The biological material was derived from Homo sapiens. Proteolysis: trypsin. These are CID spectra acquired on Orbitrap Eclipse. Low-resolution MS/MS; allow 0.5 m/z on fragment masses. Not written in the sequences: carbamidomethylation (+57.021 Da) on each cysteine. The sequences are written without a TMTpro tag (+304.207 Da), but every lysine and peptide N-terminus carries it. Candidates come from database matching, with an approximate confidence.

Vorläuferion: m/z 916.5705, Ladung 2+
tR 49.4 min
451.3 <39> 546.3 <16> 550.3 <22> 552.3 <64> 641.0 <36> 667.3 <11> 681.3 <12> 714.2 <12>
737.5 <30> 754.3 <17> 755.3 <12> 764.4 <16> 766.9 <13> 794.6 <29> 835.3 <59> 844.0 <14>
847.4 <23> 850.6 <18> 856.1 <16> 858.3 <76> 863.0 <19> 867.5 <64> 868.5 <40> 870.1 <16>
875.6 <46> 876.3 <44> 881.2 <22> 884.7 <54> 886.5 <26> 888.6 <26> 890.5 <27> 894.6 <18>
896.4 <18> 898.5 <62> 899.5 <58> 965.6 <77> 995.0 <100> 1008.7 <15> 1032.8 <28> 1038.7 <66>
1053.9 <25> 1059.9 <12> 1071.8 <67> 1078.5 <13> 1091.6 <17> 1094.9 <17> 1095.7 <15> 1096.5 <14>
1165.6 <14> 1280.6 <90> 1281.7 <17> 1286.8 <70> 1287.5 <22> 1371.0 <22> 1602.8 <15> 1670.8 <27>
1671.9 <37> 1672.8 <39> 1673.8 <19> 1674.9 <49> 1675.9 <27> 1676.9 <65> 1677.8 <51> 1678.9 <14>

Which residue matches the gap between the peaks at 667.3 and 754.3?
The gap amounts to 87.0; the matching residue is serine (S) at residue mass 87.0.

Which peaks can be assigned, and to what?
y1 = 451.3, y2 = 552.3, y3 = 667.3, y4 = 754.3, y5 = 867.5, b1 = 737.5, b2 = 850.6, b3 = 965.6, b5 = 1165.6, b6 = 1280.6, b6^2+ = 641.0, y5 iso1 = 868.5, b6 iso1 = 1281.7

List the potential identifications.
{"KLDLSDTK": "99%"}

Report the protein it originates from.
Retinol dehydrogenase 11 (RDH11, Q8TC12), residues 98 to 105; number of other genes with the same peptide: 1.